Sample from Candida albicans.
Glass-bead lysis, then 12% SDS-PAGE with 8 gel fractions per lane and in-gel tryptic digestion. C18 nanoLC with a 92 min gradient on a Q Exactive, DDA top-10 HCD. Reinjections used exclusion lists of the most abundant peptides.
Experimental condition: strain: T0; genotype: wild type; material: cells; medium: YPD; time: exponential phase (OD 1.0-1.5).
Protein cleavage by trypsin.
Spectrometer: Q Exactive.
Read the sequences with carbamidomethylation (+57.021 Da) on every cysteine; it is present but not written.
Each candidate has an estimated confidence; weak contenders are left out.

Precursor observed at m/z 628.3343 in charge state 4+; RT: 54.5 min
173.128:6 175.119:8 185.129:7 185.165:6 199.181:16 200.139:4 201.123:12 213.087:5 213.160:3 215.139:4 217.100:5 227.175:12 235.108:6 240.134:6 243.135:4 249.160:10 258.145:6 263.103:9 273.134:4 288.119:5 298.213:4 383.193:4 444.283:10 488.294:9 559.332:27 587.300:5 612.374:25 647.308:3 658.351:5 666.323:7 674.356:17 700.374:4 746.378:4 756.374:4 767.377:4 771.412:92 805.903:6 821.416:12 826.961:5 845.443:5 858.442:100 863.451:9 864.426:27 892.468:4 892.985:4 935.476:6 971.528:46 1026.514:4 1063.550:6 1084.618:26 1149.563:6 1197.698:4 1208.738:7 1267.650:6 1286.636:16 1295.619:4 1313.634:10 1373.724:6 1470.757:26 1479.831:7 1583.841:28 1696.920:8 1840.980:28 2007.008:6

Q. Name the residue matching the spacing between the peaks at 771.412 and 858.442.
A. The gap comes to 87.030. The residue that fits is serine (S), residue mass 87.032.

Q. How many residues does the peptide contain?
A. A total of 23 residues.

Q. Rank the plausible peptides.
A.
#1 YIKETIDYSEAIIISPDAGGAKR: 99%

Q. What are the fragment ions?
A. internal-IS-28 = 173.13, y1 = 175.12, internal-AI = 185.13, internal-II-28 = 199.18, internal-AK = 200.14, internal-IS = 201.12, internal-PD = 213.09, internal-TI = 215.14, internal-II = 227.18, internal-KE-18 = 240.13, a2 = 249.16, internal-KE = 258.15, internal-SEA = 288.12, internal-AII = 298.21, y5 = 488.29, y6 = 559.33, y7 = 674.36, y8 = 771.41, b7-18 = 845.44, y9 = 858.44, b7 = 863.45, y10 = 971.53, b8 = 1026.51, y11 = 1084.62, y12 = 1197.70, b11-18 = 1295.62, b11 = 1313.63